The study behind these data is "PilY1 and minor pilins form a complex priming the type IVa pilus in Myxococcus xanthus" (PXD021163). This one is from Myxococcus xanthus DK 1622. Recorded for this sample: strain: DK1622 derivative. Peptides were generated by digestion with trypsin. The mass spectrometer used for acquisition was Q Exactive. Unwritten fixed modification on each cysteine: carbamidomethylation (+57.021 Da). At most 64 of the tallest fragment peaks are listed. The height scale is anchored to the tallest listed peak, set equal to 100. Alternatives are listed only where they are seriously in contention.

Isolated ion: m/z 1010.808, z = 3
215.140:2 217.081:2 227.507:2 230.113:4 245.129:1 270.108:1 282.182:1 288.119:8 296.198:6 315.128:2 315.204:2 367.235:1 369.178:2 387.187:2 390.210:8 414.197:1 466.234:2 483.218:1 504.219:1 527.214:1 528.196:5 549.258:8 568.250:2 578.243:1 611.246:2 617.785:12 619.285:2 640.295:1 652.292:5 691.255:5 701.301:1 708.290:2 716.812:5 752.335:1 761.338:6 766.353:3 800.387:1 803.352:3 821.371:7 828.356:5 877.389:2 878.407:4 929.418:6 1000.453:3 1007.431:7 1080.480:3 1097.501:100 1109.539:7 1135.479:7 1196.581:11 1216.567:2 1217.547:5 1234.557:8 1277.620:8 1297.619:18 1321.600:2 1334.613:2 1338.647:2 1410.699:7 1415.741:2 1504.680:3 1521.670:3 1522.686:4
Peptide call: QTAEDYLGEQVSEAVITVPAYFNDSQR (prob. 90%)
Mods: none
Chemical formula: C132H200N34O48
Intensity explained: 74%
Species: Myxococcus xanthus
Neutral mass: 3029.402 Da
Assigned peaks:
215.140 2 int IT
217.081 2 int SE
227.507 2 ?
230.113 4 b2
245.129 1 ?
270.108 1 int SEA-H2O
282.182 1 ?
288.119 8 int SEA
296.198 6 ?
315.128 2 int GEQ
315.204 2 ?
367.235 1 ?
369.178 2 ?
387.187 2 int VSEA
390.210 8 y3
414.197 1 int GEQV
466.234 2 ?
483.218 1 ?
504.219 1 ?
527.214 1 b5-H2O
528.196 5 b5-NH3
549.258 8 y9²⁺
568.250 2 ?
578.243 1 ?
611.246 2 ?
617.785 12 ?
619.285 2 y5
640.295 1 y11-H2O²⁺
652.292 5 ?
691.255 5 b6-NH3
701.301 1 ?
708.290 2 b6
716.812 5 ?
752.335 1 ?
761.338 6 ?
766.353 3 y6
800.387 1 ?
803.352 3 b7-H2O
821.371 7 b7
828.356 5 ?
877.389 2 ?
878.407 4 ?
929.418 6 y7
1000.453 3 y8
1007.431 7 b9
1080.480 3 y9-NH3
1097.501 100 y9
1109.539 7 ?
1135.479 7 b10
1196.581 11 y10
1216.567 2 b11-H2O
1217.547 5 b11-NH3
1234.557 8 b11
1277.620 8 ?
1297.619 18 y11
1321.600 2 b12
1334.613 2 ?
1338.647 2 ?
1410.699 7 y12
1415.741 2 ?
1504.680 3 ?
1521.670 3 b14
1522.686 4 b14+i